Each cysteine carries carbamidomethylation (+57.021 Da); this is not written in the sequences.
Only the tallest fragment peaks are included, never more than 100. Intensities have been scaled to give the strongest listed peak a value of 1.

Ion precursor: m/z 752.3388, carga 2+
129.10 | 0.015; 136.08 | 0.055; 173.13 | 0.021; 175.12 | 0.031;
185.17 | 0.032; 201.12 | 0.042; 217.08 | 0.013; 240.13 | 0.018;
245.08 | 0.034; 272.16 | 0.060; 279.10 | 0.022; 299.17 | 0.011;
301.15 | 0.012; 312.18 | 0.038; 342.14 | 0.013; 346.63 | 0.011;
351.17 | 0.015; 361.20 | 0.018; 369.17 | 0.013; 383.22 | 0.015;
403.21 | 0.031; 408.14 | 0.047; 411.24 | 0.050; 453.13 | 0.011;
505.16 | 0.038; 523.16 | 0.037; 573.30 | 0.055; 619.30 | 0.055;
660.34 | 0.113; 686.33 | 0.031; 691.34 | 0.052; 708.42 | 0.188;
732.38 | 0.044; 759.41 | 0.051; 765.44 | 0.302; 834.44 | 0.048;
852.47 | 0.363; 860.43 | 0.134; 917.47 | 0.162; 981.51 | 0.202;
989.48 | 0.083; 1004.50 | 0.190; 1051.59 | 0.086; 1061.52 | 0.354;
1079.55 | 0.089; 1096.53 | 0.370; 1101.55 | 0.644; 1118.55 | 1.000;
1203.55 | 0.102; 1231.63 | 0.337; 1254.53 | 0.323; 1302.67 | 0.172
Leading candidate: (fo)-SEYDESGPSIVHR
Match confidence: 80%
Other possibilities: nothing close
Measured neutral mass: 1502.663 Da
Peak identities: imm Y = 136.08; y1 = 175.12; a2 = 217.08; b2 = 245.08; y2 = 312.18; y7++ = 383.22; b3 = 408.14; y3 = 411.24; b4-H2O = 505.16; b4 = 523.16; y6 = 708.42; y7 = 765.44; y8 = 852.47; y9 = 981.51; y10 = 1096.53

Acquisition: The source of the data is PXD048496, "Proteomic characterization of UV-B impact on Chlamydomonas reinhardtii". Species: Chlamydomonas reinhardtii. Recorded for this sample: material: cells, membrane-enriched pellet; treatment: control (UV-B blocked); time: 16 h; medium: High Salt Medium. Cleavage enzyme: trypsin. Measurements were performed with Q Exactive HF as the instrument.